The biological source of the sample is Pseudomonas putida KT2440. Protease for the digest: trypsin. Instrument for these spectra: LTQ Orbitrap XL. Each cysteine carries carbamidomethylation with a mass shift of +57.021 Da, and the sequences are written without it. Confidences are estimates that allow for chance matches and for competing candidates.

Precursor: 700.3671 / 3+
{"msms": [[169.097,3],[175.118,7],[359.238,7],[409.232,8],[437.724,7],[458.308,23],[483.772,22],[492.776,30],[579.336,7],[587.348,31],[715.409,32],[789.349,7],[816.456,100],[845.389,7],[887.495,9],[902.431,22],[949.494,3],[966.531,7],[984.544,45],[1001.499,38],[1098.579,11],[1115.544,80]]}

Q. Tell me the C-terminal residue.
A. Arginine (R).

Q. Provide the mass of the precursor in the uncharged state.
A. (m/z − 1.00728) × 3 = 2098.079 Da.

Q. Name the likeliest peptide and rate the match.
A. TTEWRDIVNPATQEVLAR
P(correct): 99%

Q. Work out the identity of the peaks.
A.
816.456 y7
1115.544 b9
984.544 y9
1001.499 b8
715.409 y6
587.348 y5
492.776 y9^2
458.308 y4
902.431 b7
483.772 y9-H2O^2
1098.579 y10
887.495 y8
966.531 y9-H2O
175.118 y1
359.238 y3
789.349 b6
169.097 int PA